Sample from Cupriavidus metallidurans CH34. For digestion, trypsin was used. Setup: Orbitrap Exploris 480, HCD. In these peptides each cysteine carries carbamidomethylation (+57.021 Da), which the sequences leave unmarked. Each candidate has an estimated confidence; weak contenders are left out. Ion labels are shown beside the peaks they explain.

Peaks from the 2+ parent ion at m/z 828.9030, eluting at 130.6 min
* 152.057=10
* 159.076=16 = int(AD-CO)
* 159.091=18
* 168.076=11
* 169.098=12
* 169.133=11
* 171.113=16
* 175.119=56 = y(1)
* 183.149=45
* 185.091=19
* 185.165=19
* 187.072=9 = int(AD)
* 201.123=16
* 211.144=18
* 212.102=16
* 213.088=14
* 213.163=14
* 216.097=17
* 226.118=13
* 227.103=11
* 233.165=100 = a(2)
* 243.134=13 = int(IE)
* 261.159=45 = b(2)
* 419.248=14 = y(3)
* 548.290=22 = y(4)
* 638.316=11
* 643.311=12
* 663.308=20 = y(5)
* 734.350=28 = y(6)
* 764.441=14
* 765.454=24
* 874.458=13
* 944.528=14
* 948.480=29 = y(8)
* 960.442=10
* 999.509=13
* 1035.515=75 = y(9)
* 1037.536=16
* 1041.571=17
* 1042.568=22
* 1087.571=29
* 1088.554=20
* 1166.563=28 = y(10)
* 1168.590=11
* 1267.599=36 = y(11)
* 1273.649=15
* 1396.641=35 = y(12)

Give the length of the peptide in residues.
14 residues.

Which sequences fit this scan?
- FIETMSTLADEMLR [0.99]

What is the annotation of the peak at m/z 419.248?
What appears at m/z 419.248 is y(3), namely the last 3 residues (MLR), charge 1+.